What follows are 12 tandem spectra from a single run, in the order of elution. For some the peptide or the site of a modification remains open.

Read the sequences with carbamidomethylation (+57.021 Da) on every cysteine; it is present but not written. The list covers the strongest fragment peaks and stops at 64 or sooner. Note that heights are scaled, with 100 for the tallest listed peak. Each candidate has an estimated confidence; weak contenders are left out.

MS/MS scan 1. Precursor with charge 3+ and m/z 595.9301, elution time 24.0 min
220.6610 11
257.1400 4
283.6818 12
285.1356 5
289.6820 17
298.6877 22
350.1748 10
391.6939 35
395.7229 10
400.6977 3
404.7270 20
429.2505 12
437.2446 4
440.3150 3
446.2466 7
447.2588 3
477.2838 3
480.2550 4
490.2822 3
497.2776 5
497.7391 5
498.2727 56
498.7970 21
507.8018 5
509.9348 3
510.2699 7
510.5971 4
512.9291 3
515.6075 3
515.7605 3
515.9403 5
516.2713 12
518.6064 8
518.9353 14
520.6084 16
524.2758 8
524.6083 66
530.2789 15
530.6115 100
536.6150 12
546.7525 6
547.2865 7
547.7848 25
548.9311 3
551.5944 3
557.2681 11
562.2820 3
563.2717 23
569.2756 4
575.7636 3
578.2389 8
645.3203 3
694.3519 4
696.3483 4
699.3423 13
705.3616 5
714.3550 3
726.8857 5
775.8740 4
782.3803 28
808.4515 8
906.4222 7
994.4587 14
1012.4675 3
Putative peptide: HFR(+6)HDT(ph)PDSS(ph)PR(+6)R(+6) (90%) / HFR(+6)HDT(ph)PDS(ph)SPR(+6)R(+6) (10%)
Too few site-determining ions to place the modification firmly.
Modified residues: a heavy SILAC label on R3, phosphorylation on T6, phosphorylation on S10, a heavy SILAC label on R12 and a heavy SILAC label on R13 | Calculated monoisotopic mass: 1784.7643 Da | Bond coverage: 6 of 12 | From protein: BUD13 homolog (BUD13, Q9BRD0) | Species: Homo sapiens | Observed mass: 1784.768 Da
What each peak is for the leading candidate: 440.3150 y3 +PR(+6)R(+6), 220.6610 y3 2+, 694.3519 y5 +SS(ph), 906.4222 y7 +PD, 285.1356 b2 +HF, 447.2588 b3 +R(+6), 699.3423 b5 +HD, 350.1748 b5 2+, 298.6877 y5-H3PO4 2+, 808.4515 y7-H3PO4, 404.7270 y7-H3PO4 2+, 775.8740 y12-H3PO4 2+, 429.2505 b3-H2O, 782.3803 b6-H3PO4, 391.6939 b6-H3PO4 2+, 994.4587 b8-H3PO4, 497.7391 b8-H3PO4 2+, 257.1400 a2, 563.2717 prec-H3PO4 3+, 562.2820 FR(+6)HD internal

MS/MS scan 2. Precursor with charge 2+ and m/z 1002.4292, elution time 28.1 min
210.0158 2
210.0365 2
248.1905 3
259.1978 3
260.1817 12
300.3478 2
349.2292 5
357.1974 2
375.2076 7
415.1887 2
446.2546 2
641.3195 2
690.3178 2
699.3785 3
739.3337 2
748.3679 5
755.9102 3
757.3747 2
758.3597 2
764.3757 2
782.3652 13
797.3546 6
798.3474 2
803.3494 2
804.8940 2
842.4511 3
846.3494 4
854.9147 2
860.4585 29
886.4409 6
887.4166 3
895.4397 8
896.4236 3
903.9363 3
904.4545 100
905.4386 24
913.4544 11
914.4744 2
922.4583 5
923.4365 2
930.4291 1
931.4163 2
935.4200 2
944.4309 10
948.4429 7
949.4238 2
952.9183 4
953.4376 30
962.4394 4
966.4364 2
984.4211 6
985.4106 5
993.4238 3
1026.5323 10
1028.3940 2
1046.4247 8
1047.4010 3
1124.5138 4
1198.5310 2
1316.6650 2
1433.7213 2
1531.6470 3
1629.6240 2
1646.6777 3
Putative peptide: R(+6)PDHSGGS(ph)PS(ph)PPTSEPAR(+6) (60%) / R(+6)PDHS(ph)GGSPS(ph)PPTSEPAR(+6) (10%)
Too few site-determining ions to place the modification firmly.
Observed mass: 2002.844 Da
What each peak is for the leading candidate: 349.2292 y3 +PAR(+6), 860.4585 y8, 1124.5138 y10 +PS(ph), 1629.6240 y15, 260.1817 b2 +R(+6)P, 375.2076 b3 +D, 842.4511 y8-H2O, 1026.5323 y10-H3PO4, 1531.6470 y15-H3PO4, 1646.6777 y16-H3PO4, 357.1974 b3-H2O, 782.3652 b8-H3PO4, 1046.4247 b10-H3PO4, 953.4376 prec-H3PO4 2+, 993.4238 prec-H2O 2+

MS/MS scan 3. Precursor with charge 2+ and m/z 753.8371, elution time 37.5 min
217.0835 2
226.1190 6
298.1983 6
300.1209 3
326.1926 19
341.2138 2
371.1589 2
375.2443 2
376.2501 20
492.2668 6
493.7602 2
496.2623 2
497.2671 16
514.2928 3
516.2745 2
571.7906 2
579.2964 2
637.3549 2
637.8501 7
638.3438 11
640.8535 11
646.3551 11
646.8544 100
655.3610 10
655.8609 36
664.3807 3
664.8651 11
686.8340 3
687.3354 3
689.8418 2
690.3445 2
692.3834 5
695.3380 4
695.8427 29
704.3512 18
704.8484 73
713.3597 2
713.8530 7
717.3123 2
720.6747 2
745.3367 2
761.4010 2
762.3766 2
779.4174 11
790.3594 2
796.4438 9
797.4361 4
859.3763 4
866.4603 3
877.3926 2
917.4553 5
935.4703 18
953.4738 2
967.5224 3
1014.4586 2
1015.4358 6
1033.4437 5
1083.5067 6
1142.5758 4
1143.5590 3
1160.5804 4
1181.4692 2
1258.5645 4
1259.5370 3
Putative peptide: R(+6)YPS(ph)SISSS(ph)PQK(+4) (70%) / R(+6)YPSS(ph)ISSS(ph)PQK(+4) (25%)
Too few site-determining ions to place the modification firmly.
From protein: Ubiquitin-associated protein 2-like (UBAP2L, Q14157) | Species: Homo sapiens | Observed mass: 1505.660 Da
What each peak is for the leading candidate: 376.2501 y3 +PQK(+4), 717.3123 y6 +SSS(ph), 326.1926 b2 +R(+6)Y, 790.3594 b6, 877.3926 b7 +S, 1083.5067 y10-H3PO4, 492.2668 b4-H3PO4, 579.2964 b5-H3PO4, 692.3834 b6-H3PO4, 779.4174 b7-H3PO4, 859.3763 b7-H2O, 1033.4437 b9-H3PO4, 1258.5645 b11-H3PO4, 298.1983 a2, 704.8484 prec-H3PO4 2+

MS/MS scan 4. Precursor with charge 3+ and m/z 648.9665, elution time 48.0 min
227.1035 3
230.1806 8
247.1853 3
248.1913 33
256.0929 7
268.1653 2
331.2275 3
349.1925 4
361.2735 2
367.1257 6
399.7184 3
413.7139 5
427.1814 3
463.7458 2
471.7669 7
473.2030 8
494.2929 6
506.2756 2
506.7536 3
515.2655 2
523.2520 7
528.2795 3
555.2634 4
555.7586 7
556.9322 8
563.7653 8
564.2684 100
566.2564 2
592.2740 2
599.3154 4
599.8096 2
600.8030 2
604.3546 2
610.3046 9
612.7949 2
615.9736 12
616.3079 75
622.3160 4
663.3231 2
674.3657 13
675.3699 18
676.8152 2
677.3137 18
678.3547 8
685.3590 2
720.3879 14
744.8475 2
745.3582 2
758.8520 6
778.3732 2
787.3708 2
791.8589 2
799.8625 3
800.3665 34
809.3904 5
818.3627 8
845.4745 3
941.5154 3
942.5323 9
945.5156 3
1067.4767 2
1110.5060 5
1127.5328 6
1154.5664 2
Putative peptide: R(+6)NR(+6)EEEWDPEYT(ph)PK(+4) (99%)
Modified residues: a heavy SILAC label on R1, a heavy SILAC label on R3, phosphorylation on T12 and a SILAC label on K14 | Calculated monoisotopic mass: 1943.8755 Da | Bond coverage: 8 of 13 | From protein: Thyroid hormone receptor-associated protein 3 (THRAP3, Q9Y2W1) | Species: Homo sapiens | Observed mass: 1943.878 Da
What each peak is: 248.1913 y2 +PK(+4), 592.2740 y4 +YT(ph), 818.3627 y6 +PE, 349.1925 b5 2+, 413.7139 b6 2+ +E, 506.7536 b7 2+ +W, 1127.5328 b8 +D, 564.2684 b8 2+, 612.7949 b9 2+ +P, 677.3137 b10 2+ +E, 758.8520 b11 2+ +Y, 230.1806 y2-H2O, 331.2275 y3-H3PO4, 494.2929 y4-H3PO4, 720.3879 y6-H3PO4, 800.3665 y6-H2O, 809.3904 b6-NH3, 1110.5060 b8-NH3, 555.2634 b8-H2O 2+, 555.7586 b8-NH3 2+, 616.3079 prec-H3PO4 3+, 227.1035 PE internal

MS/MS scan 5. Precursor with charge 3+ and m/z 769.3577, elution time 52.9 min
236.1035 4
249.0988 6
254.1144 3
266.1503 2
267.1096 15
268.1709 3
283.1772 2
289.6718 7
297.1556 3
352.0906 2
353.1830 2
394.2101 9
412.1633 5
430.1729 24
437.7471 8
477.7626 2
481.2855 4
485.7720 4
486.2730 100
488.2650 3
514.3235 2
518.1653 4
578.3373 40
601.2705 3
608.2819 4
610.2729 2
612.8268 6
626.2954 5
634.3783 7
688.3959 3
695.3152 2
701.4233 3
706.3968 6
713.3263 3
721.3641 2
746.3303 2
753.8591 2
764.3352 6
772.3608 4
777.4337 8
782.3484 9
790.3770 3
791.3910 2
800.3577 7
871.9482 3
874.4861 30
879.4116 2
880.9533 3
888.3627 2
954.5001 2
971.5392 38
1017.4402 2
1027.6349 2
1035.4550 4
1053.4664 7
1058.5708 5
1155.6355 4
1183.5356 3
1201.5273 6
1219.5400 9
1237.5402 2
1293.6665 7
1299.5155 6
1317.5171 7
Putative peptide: EHYPVSSPSS(ph)PSPPAQPGGVSR(+6) (95%) / EHYPVSSPS(ph)SPSPPAQPGGVSR(+6) (5%)
Too few site-determining ions to place the modification firmly.
Modified residues: phosphorylation on S10 and a heavy SILAC label on R22 | Calculated monoisotopic mass: 2305.0472 Da | Bond coverage: 13 of 21 | From protein: Ankyrin repeat domain-containing protein 17 (ANKRD17, O75179) | Species: Homo sapiens | Observed mass: 2305.051 Da
What each peak is for the leading candidate: 268.1709 y2 +SR(+6), 481.2855 y5 +GGV, 578.3373 y6 +P, 289.6718 y6 2+, 706.3968 y7 +Q, 777.4337 y8 +A, 874.4861 y9 +P, 437.7471 y9 2+, 971.5392 y10 +P, 486.2730 y10 2+, 1058.5708 y11 +S, 753.8591 y15 2+, 267.1096 b2 +EH, 430.1729 b3 +Y, 626.2954 b5 +PV, 713.3263 b6 +S, 800.3577 b7 +S, 477.7626 y10-NH3 2+, 612.8268 y13-H3PO4 2+, 249.0988 b2-H2O, 412.1633 b3-H2O, 608.2819 b5-H2O, 695.3152 b6-H2O, 782.3484 b7-H2O, 1053.4664 b10-H3PO4, 1317.5171 b12-H2O, 772.3608 a7, 266.1503 PPA internal, 297.1556 PAQ internal, 352.0906 PSS(ph) internal, 353.1830 SPPA internal, 394.2101 PPAQ internal

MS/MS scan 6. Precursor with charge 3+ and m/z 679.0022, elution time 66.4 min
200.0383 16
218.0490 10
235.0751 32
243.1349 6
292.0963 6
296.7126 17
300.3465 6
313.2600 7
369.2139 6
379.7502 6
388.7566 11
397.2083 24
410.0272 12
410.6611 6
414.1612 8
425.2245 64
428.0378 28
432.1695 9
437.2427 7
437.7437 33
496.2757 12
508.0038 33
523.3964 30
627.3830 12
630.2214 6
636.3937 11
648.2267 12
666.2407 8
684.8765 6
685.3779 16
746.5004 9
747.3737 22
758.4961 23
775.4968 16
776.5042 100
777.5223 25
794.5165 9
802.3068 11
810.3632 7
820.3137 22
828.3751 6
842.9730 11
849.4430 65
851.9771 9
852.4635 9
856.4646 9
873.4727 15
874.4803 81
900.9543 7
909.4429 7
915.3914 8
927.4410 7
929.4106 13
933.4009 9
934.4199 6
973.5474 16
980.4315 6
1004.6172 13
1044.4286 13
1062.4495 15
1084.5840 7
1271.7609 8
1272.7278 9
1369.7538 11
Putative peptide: SM(ox)GTGDTPGLEVPSS(ph)PLR(+6)K(+4) (98%)
Modified residues: oxidation on M2, phosphorylation on S15, a heavy SILAC label on R18 and a SILAC label on K19 | Calculated monoisotopic mass: 2033.9738 Da | Bond coverage: 9 of 18 | From protein: Zinc finger C3HC-type protein 1 (ZC3HC1, Q86WB0) | Species: Homo sapiens | Observed mass: 2033.985 Da
What each peak is: 313.2600 y2 +R(+6)K(+4), 523.3964 y4 +PL, 874.4803 y7 +PSS(ph), 437.7437 y7 2+, 973.5474 y8 +V, 1369.7538 y12, 685.3779 y12 2+, 900.9543 y17 2+, 235.0751 b2 +SM(ox), 292.0963 b3 +G, 666.2407 b7, 820.3137 b9 +PG, 933.4009 b10 +L, 1062.4495 b11 +E, 296.7126 y5-H3PO4 2+, 776.5042 y7-H3PO4, 856.4646 y7-H2O, 388.7566 y7-H3PO4 2+, 1004.6172 y9-H3PO4, 1084.5840 y9-H2O, 636.3937 y12-H3PO4 2+, 851.9771 y17-H3PO4 2+, 648.2267 b7-H2O, 802.3068 b9-H2O, 915.3914 b10-H2O, 1044.4286 b11-H2O, 934.4199 b18-NH3 2+, 243.1349 LE internal, 369.2139 TPGL internal, 397.2083 PGLE internal, 496.2757 PGLEV internal

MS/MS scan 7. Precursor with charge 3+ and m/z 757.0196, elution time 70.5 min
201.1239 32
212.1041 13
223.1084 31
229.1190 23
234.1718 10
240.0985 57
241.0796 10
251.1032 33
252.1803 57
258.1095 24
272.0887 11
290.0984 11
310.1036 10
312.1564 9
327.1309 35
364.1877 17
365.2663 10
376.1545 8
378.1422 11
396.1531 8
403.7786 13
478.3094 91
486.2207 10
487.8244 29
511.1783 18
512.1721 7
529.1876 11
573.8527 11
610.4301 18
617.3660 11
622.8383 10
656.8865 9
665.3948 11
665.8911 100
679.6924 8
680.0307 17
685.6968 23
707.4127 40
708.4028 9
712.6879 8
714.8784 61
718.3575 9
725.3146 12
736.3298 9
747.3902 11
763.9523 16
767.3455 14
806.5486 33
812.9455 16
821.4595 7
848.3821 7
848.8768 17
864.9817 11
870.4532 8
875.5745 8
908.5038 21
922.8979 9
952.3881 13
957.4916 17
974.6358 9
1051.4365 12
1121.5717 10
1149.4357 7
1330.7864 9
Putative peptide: EQSSDLT(ph)PSGDVS(ph)PVK(+4)PLSR(+6) (98%)
Modified residues: phosphorylation on T7, phosphorylation on S13, a SILAC label on K16 and a heavy SILAC label on R20 | Calculated monoisotopic mass: 2268.0321 Da | Bond coverage: 6 of 19 | From protein: Microprocessor complex subunit DGCR8 (DGCR8, Q8WYQ5) | Species: Homo sapiens | Observed mass: 2268.037 Da
What each peak is: 478.3094 y4, 610.4301 y5 +K(+4), 806.5486 y7 +PV, 403.7786 y7 2+, 622.8383 y11 2+, 714.8784 y13 2+ +PS, 258.1095 b2 +EQ, 875.5745 y8-H3PO4, 974.6358 y9-H3PO4, 487.8244 y9-H3PO4 2+, 573.8527 y11-H3PO4 2+, 617.3660 y12-H3PO4 2+, 1330.7864 y13-H3PO4, 665.8911 y13-H3PO4 2+, 812.9455 y15-H3PO4 2+, 870.4532 y16-H3PO4 2+, 957.4916 y18-H3PO4 2+, 240.0985 b2-H2O, 241.0796 b2-NH3, 327.1309 b3-H2O, 529.1876 b5-H2O, 201.1239 LS internal, 229.1190 DL internal, 272.0887 SSD-H2O internal, 290.0984 SSD internal

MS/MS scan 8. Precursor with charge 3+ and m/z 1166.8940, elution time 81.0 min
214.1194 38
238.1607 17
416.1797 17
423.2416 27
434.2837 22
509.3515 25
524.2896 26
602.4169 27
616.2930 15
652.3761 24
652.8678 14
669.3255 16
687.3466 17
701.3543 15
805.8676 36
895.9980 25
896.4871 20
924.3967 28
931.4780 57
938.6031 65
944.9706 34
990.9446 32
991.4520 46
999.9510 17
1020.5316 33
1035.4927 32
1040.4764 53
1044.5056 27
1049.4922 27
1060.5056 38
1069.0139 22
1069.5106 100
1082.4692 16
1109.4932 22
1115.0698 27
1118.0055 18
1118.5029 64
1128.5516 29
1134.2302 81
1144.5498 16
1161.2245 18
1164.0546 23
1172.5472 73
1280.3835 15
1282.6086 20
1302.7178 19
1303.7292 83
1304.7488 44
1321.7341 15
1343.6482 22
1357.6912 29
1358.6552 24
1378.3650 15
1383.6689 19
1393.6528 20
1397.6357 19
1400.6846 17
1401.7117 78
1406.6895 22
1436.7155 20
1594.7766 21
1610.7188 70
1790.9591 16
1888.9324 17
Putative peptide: NVDSLSAPHNHPPEDPFGSVPFISHSGS(ph)PEK(+4)K(+4) (60%) / NVDSLSAPHNHPPEDPFGSVPFISHS(ph)GSPEK(+4)K(+4) (20%) / NVDSLSAPHNHPPEDPFGSVPFIS(ph)HSGSPEK(+4)K(+4) (10%)
Too few site-determining ions to place the modification firmly.
From protein: BMP-2-inducible protein kinase (BMP2K, Q9NSY1) | Species: Homo sapiens | Observed mass: 3497.660 Da
What each peak is for the leading candidate: 509.3515 y4, 1044.5056 y9, 1401.7117 y12 +PFI, 701.3543 y12 2+, 1888.9324 y17, 944.9706 y17 2+, 1164.0546 y21 2+, 1406.6895 y25 2+, 214.1194 b2 +NV, 416.1797 b4 +DS, 616.2930 b6 +LS, 1035.4927 b10, 1172.5472 b11 +H, 1610.7188 b15, 805.8676 b15 2+, 999.9510 b19 2+, 1049.4922 b20 2+ +V, 1383.6689 b26 2+, 1303.7292 y12-H3PO4, 652.3761 y12-H3PO4 2+, 1790.9591 y17-H3PO4, 895.9980 y17-H3PO4 2+, 1115.0698 y21-H3PO4 2+, 1357.6912 y25-H3PO4 2+, 1436.7155 y27-H3PO4 2+, 669.3255 b7-H2O, 990.9446 b19-H2O 2+, 991.4520 b19-NH3 2+, 1040.4764 b20-H2O 2+, 1144.5498 a11, 1134.2302 prec-H3PO4 3+, 1161.2245 prec-NH3 3+

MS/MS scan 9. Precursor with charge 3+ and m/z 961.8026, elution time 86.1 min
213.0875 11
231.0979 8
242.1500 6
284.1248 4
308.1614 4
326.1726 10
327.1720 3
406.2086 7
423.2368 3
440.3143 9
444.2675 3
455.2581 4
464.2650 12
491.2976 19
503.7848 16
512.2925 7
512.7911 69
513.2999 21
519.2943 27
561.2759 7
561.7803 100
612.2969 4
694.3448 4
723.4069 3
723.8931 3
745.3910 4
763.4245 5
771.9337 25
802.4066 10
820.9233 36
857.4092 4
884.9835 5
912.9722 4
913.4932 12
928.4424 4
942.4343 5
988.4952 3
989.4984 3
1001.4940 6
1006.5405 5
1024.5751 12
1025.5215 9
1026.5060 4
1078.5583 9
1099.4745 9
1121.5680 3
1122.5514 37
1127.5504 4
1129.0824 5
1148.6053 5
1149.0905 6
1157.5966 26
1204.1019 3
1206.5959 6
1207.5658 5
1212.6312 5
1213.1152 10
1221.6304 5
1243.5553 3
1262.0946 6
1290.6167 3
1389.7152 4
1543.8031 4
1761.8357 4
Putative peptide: ETIQGTGSWGPEPPGPGIPPAYSS(ph)PR(+6)R(+6) (80%) / ETIQGTGSWGPEPPGPGIPPAYS(ph)SPR(+6)R(+6) (15%)
Too few site-determining ions to place the modification firmly.
From protein: Sentrin-specific protease 3 (SENP3, Q9H4L4) | Species: Homo sapiens | Observed mass: 2882.386 Da
What each peak is for the leading candidate: 440.3143 y3 +PR(+6)R(+6), 694.3448 y5 +SS(ph), 857.4092 y6 +Y, 928.4424 y7 +A, 1122.5514 y9 +PP, 561.7803 y9 2+, 1389.7152 y12 +PGI, 820.9233 y15 2+ +PPG, 1127.5504 y21 2+, 231.0979 b2 +ET, 1243.5553 b12, 1761.8357 b18, 464.2650 y8-H3PO4 2+, 1024.5751 y9-H3PO4, 512.7911 y9-H3PO4 2+, 723.4069 y14-H3PO4 2+, 771.9337 y15-H3PO4 2+, 884.9835 y17-H3PO4 2+, 913.4932 y18-H3PO4 2+, 1006.5405 y19-H3PO4 2+, 1078.5583 y21-H3PO4 2+, 1129.0824 y22-H3PO4 2+, 1157.5966 y23-H3PO4 2+, 1221.6304 y24-H3PO4 2+, 1262.0946 y24-NH3 2+, 213.0875 b2-H2O, 326.1726 b3-H2O, 612.2969 b6-H2O, 942.4343 b9-H2O, 242.1500 IQ internal, 284.1248 GPE internal, 406.2086 PPGPG internal, 519.2943 PPGPGI internal

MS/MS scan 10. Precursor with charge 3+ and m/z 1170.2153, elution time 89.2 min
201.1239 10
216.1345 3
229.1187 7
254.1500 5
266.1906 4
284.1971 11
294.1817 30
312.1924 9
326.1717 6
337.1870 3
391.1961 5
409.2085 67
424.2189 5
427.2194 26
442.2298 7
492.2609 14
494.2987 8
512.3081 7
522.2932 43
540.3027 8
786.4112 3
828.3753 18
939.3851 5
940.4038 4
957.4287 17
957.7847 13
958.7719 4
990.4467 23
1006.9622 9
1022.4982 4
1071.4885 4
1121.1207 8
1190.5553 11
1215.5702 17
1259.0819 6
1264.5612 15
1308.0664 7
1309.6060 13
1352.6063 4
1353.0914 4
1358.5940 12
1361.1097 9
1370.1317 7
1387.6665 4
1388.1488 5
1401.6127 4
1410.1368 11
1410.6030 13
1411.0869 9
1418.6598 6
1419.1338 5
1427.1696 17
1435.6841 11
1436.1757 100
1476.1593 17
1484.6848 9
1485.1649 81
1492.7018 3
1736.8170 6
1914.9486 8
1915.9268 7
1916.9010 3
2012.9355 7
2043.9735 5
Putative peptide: DLPTIPGVTSPSSDEPPMEASQSHLR(+6)NS(ph)PEDK(+4) (70%) / DLPTIPGVTSPSSDEPPMEASQS(ph)HLR(+6)NSPEDK(+4) (15%) / DLPTIPGVTSPSSDEPPMEAS(ph)QSHLR(+6)NSPEDK(+4) (5%)
Too few site-determining ions to place the modification firmly.
From protein: Eukaryotic translation initiation factor 4E-binding protein 1 (EIF4EBP1, Q13541) | Species: Homo sapiens | Observed mass: 3507.624 Da
What each peak is for the leading candidate: 492.2609 y4, 2012.9355 y17, 1006.9622 y17 2+, 1071.4885 y18 2+ +E, 1264.5612 y22 2+, 1308.0664 y23 2+ +S, 1358.5940 y24 2+ +T, 1485.1649 y27 2+ +PGV, 229.1187 b2 +DL, 326.1717 b3 +P, 427.2194 b4 +T, 540.3027 b5 +I, 1914.9486 y17-H3PO4, 2043.9735 y18-H3PO4, 1022.4982 y18-H3PO4 2+, 1215.5702 y22-H3PO4 2+, 1259.0819 y23-H3PO4 2+, 1309.6060 y24-H3PO4 2+, 1436.1757 y27-H3PO4 2+, 1476.1593 y27-H2O 2+, 409.2085 b4-H2O, 522.2932 b5-H2O, 201.1239 a2, 512.3081 a5, 254.1500 PGV internal, 294.1817 LPT-H2O internal, 312.1924 LPT internal, 442.2298 PGVTS internal

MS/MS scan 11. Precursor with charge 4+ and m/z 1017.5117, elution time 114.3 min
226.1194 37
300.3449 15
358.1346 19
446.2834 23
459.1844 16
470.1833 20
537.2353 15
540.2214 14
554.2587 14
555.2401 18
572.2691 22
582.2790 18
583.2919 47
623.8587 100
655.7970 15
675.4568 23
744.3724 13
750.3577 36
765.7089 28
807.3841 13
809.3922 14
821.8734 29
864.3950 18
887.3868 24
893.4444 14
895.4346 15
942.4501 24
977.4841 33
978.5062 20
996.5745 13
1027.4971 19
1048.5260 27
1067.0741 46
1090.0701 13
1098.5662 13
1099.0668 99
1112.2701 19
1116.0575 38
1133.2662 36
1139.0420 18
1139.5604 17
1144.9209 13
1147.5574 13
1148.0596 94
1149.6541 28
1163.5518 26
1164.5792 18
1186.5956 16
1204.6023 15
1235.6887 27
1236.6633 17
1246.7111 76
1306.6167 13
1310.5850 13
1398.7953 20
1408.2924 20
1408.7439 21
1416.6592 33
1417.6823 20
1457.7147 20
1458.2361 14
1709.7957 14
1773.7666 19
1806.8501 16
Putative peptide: NAGDTLPQEDLPLTK(+4)PEM(ox)FENPLYGS(ph)LSSFPK(+4)PAPR(+6) (40%) / NAGDTLPQEDLPLTK(+4)PEM(ox)FENPLY(ph)GSLSSFPK(+4)PAPR(+6) (25%) / NAGDTLPQEDLPLTK(+4)PEM(ox)FENPLYGSLS(ph)SFPK(+4)PAPR(+6) (10%) / NAGDTLPQEDLPLTK(+4)PEM(ox)FENPLYGSLSS(ph)FPK(+4)PAPR(+6) (10%)
Too few site-determining ions to place the modification firmly.
From protein: Phosphatidylinositol 3,4,5-trisphosphate 5-phosphatase 1 (INPP5D, Q92835) | Species: Homo sapiens | Observed mass: 4066.018 Da
What each peak is for the leading candidate: 446.2834 y4, 675.4568 y6 +PK(+4), 358.1346 b4, 459.1844 b5 +T, 572.2691 b6 +L, 1186.5956 y21-H3PO4 2+, 554.2587 b6-H2O, 555.2401 b6-NH3, 977.4841 b18-NH3 2+

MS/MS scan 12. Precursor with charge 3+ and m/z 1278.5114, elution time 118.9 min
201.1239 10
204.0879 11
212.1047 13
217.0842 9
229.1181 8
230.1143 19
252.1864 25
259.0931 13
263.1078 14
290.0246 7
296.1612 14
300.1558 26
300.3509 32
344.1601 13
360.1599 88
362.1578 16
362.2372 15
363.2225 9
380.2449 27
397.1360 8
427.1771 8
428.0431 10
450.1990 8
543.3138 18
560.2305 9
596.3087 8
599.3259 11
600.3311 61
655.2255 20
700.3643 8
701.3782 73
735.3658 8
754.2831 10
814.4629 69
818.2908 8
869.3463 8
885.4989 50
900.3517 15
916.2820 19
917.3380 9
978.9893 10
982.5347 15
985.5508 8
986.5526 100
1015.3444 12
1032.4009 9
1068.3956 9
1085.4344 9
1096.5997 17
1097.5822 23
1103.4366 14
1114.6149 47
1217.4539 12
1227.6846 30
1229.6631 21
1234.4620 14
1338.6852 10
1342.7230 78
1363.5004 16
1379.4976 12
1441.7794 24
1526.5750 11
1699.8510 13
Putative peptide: GELMENDQDAM(ox)EYS(ph)S(ph)EEEEVDLQTALTGYQTK(+4) (70%) / GELMENDQDAM(ox)EY(ph)S(ph)SEEEEVDLQTALTGYQTK(+4) (15%) / GELMENDQDAM(ox)EY(ph)SS(ph)EEEEVDLQTALTGYQTK(+4) (15%)
Too few site-determining ions to place the modification firmly.
From protein: Probable ATP-dependent RNA helicase DDX46 (DDX46, Q7L014) | Species: Homo sapiens | Observed mass: 3832.512 Da
What each peak is for the leading candidate: 252.1864 y2 +TK(+4), 380.2449 y3 +Q, 543.3138 y4 +Y, 600.3311 y5 +G, 701.3782 y6 +T, 814.4629 y7 +L, 885.4989 y8 +A, 986.5526 y9 +T, 1114.6149 y10 +Q, 1227.6846 y11 +L, 1342.7230 y12 +D, 1441.7794 y13 +V, 1699.8510 y15 +EE, 300.1558 b3 +GEL, 560.2305 b5 +ME, 1032.4009 b9, 1103.4366 b10 +A, 1379.4976 b12 +M(ox)E, 362.2372 y3-H2O, 363.2225 y3-NH3, 1096.5997 y10-H2O, 1097.5822 y10-NH3, 900.3517 b8-NH3, 1085.4344 b10-H2O, 201.1239 EV-CO internal, 212.1047 QT-H2O internal, 229.1181 EV internal, 230.1143 QT internal, 259.0931 EE internal, 450.1990 TGYQ internal

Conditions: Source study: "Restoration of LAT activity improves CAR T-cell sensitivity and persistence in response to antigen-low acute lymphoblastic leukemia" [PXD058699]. The sample was taken from Homo sapiens. Sample conditions: strain: Jurkat (CD22BBz CAR clone) co-incubated with NALM6; material: cells; time: 15 min co-incubation; extract: phosphopeptides (TiO2 and Fe-NTA enrichment); fraction: high pH fraction 11. Cleavage enzyme: trypsin. Which instrument and fragmentation? Q Exactive HF-X and HCD.